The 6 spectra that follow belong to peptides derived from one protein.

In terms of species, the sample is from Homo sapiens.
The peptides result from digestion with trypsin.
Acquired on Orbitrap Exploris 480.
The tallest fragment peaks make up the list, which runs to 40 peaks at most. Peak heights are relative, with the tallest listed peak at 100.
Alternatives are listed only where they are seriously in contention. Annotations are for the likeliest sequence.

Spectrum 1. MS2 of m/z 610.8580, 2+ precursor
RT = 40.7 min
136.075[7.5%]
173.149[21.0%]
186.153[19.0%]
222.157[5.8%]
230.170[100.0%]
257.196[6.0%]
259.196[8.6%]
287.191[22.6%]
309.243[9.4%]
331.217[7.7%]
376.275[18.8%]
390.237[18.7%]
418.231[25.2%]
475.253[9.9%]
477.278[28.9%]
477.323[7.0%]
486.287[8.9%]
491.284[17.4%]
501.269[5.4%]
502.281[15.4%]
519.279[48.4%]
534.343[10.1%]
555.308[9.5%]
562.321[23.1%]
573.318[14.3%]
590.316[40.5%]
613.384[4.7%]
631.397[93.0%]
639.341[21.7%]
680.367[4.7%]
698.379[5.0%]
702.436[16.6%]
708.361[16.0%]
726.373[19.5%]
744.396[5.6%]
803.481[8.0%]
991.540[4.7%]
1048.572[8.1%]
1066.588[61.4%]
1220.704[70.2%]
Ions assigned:
376.275	y1 +K(tmt)
477.323	y2 +T
534.343	y3 +G
631.397	y4 +P
702.436	y5 +A
803.481	y6 +T
287.191	b1 +(tmt)-G
418.231	b2 +M
519.279	b3 +T
590.316	b4 +A
744.396	b6 +PG
613.384	y4-H2O
501.269	b3-H2O
726.373	b6-H2O
259.196	a1
390.237	a2
491.284	a3
562.321	a4
1220.704	precursor
230.170	tag ion
Peptide: (tmt)-GMTAPGTK(tmt) (confident, 99%)

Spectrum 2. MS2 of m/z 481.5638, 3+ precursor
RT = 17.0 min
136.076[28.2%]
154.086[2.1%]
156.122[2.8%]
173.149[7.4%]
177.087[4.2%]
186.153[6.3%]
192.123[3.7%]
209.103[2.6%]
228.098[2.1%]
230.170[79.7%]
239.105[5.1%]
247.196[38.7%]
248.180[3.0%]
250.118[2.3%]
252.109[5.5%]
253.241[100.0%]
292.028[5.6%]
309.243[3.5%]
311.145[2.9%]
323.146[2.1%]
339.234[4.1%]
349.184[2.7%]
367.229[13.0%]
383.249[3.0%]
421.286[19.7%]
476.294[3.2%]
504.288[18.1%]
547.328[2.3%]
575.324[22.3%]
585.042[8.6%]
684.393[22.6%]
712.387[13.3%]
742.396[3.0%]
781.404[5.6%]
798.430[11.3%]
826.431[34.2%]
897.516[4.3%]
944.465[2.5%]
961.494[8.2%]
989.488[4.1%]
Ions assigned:
177.087	y2 +SA
367.229	b1 +(tmt)-H
504.288	b2 +H
575.324	b3 +A
712.387	b4 +H
826.431	b5 +N
989.488	b6 +Y
339.234	a1
476.294	a2
547.328	a3
684.393	a4
798.430	a5
961.494	a6
323.146	internal AHN
136.076	Y immonium
230.170	tag ion
Peptide: (tmt)-HHAHNYYNSA (confident, 99%)

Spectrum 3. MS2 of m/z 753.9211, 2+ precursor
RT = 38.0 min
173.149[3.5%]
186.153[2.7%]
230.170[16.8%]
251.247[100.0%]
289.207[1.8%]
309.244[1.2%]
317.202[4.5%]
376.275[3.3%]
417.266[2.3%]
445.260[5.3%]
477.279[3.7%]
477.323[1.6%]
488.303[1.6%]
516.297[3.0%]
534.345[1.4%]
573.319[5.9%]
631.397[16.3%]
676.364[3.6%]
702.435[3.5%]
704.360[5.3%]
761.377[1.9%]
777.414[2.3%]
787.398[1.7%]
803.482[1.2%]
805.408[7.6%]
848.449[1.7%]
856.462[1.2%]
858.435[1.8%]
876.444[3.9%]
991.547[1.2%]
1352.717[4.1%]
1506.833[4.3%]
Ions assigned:
376.275	y1 +K(tmt)
477.323	y2 +T
534.345	y3 +G
631.397	y4 +P
702.435	y5 +A
803.482	y6 +T
991.547	y8 +GM
317.202	b1 +(tmt)-S
445.260	b2 +Q
516.297	b3 +A
573.319	b4 +G
704.360	b5 +M
805.408	b6 +T
876.444	b7 +A
787.398	b6-H2O
858.435	b7-H2O
289.207	a1
417.266	a2
488.303	a3
676.364	a5
777.414	a6
848.449	a7
1506.833	precursor
230.170	tag ion
Peptide: (tmt)-SQAGMTAPGTK(tmt) (confident, 99%)

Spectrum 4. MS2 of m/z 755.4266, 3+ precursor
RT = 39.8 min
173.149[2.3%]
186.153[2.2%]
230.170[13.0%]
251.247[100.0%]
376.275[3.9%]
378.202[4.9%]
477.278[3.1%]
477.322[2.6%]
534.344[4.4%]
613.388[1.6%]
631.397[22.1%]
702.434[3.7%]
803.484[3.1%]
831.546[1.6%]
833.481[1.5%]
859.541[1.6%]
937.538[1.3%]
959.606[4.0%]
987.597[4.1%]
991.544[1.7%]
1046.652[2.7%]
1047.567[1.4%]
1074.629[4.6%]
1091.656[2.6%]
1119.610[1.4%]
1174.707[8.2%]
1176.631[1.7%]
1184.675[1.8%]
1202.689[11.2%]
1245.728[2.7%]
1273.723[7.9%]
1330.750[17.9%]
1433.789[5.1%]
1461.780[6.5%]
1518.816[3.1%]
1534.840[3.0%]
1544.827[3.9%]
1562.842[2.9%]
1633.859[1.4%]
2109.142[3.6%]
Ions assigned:
376.275	y1 +K(tmt)
477.322	y2 +T
534.344	y3 +G
631.397	y4 +P
702.434	y5 +A
803.484	y6 +T
991.544	y8 +GM
859.541	b4
987.597	b6 +GA
1074.629	b7 +S
1202.689	b8 +Q
1273.723	b9 +A
1330.750	b10 +G
1461.780	b11 +M
1562.842	b12 +T
1633.859	b13 +A
613.388	y4-H2O
1184.675	b8-H2O
1544.827	b12-H2O
831.546	a4
959.606	a6
1245.728	a9
1433.789	a11
1534.840	a12
230.170	tag ion
Peptide: (tmt)-GTNK(tmt)GASQAGMTAPGTK(tmt) (confident, 99%)

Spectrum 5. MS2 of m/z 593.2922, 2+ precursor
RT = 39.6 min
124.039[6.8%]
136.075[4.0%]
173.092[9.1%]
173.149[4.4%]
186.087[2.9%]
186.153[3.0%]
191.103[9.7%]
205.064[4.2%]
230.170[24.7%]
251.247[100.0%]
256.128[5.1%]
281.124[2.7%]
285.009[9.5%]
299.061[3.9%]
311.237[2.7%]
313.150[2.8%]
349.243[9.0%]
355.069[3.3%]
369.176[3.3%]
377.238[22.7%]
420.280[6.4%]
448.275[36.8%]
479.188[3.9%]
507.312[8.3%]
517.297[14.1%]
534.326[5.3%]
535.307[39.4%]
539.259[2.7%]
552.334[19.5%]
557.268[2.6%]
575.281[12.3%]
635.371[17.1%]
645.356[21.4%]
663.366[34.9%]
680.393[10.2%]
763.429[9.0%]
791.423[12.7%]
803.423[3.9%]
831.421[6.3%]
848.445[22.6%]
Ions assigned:
191.103	y2 +TA
377.238	b1 +(tmt)-F
448.275	b2 +A
535.307	b3 +S
663.366	b4 +Q
791.423	b5 +Q
848.445	b6 +G
173.092	y2-H2O
517.297	b3-H2O
645.356	b4-H2O
831.421	b6-NH3
349.243	a1
420.280	a2
507.312	a3
635.371	a4
763.429	a5
186.087	internal QG
205.064	internal GM(ox)
230.170	tag ion
Peptide: (tmt)-FASQQGM(ox)TA (confident, 99%)

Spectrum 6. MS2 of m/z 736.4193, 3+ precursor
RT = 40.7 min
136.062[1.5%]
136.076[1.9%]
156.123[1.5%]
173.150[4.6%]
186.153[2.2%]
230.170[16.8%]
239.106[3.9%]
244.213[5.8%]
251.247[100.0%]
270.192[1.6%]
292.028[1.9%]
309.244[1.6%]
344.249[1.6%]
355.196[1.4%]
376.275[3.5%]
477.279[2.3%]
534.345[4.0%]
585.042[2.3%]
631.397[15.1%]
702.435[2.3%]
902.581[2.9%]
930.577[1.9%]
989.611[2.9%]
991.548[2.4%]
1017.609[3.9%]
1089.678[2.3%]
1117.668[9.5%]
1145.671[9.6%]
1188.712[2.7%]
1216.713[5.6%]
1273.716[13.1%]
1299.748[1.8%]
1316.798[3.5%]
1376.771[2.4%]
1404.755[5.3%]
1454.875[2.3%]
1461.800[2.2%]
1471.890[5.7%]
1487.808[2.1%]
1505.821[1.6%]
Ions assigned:
376.275	y1 +K(tmt)
534.345	y3 +GT
631.397	y4 +P
702.435	y5 +A
991.548	y8 +GMT
930.577	b5
1017.609	b6 +S
1145.671	b7 +Q
1216.713	b8 +A
1273.716	b9 +G
1404.755	b10 +M
1505.821	b11 +T
1487.808	b11-H2O
902.581	a5
989.611	a6
1117.668	a7
1188.712	a8
1376.771	a10
230.170	tag ion
Peptide: (tmt)-TNK(tmt)GASQAGMTAPGTK(tmt) (confident, 99%)

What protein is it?
Calponin-1 (CNN1, P51911).

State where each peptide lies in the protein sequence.
FASQQGMTA (173-181), GTNKGASQAGMTAPGTK (209-225), TNKGASQAGMTAPGTK (210-225), SQAGMTAPGTK (215-225), GMTAPGTK (218-225), HHAHNYYNSA (288-297).

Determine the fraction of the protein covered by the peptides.
Residue count: 36 covered of 297 total (12%).